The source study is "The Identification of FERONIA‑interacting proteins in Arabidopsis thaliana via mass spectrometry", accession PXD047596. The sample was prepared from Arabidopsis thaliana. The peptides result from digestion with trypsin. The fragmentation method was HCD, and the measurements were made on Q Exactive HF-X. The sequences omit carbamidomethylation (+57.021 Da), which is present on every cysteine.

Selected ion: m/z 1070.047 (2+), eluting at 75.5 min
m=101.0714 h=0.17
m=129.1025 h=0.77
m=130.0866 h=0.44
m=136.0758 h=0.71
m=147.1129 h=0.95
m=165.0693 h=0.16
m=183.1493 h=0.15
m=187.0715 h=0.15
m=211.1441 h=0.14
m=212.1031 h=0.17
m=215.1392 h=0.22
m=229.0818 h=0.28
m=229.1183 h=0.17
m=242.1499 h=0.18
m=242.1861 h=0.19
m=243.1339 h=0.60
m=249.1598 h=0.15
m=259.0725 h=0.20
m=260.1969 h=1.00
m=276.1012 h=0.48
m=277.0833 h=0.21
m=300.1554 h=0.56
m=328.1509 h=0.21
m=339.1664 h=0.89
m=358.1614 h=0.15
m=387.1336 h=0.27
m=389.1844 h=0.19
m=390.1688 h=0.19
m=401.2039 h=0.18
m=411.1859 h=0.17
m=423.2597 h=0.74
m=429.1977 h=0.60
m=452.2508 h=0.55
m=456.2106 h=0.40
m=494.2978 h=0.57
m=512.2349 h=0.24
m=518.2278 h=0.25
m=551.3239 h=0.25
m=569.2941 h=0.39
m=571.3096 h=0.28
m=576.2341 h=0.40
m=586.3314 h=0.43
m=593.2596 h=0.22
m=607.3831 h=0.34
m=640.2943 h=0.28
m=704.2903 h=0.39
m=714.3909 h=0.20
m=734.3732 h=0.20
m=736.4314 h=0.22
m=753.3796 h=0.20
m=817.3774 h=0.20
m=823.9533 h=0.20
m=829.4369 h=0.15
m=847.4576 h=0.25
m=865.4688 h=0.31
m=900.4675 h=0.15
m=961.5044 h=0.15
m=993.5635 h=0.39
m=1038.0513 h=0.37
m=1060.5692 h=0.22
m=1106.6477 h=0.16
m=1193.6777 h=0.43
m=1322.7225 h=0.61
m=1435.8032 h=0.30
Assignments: 101.0714 Imm-Q, 129.1025 y1-H2O, 130.0866 y1-NH3, 136.0758 Imm-Y, 147.1129 y1, 187.0715 b2, 215.1392 int(LE-CO), 229.1183 int(DL), 242.1499 int(QI), 242.1861 y2-H2O, 243.1339 int(LE), 259.0725 int(EM(ox)-H2O), 260.1969 y2, 276.1012 int(M(ox)Q), 277.0833 int(EM(ox)), 300.1554 b3, 358.1614 int(DLE), 389.1844 int(M(ox)QI), 390.1688 int(LEM(ox)), 401.2039 a4, 411.1859 b4-H2O, 423.2597 y3, 429.1977 b4, 494.2978 y4, 512.2349 b5-CH4SO, 518.2278 int(LEM(ox)Q), 576.2341 b5, 607.3831 y5, 640.2943 b6-CH4SO, 704.2903 b6, 736.4314 y6, 753.3796 b7-CH4SO, 817.3774 b7, 847.4576 y7-H2O, 865.4688 y7, 993.5635 y8, 1038.0513 precursor-CH4SO++, 1106.6477 y9, 1193.6777 y10, 1322.7225 y11, 1435.8032 y12
Candidates, best first:
* ADLEM(ox)QIESLKEELAYLK: 99%
Calculated mass: 2138.0817 Da
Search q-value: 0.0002
Protein: Keratin, type I cytoskeletal 14 (KRT14, P02533)
Residues: 233-250
Residues the ladder does not order: A1-D2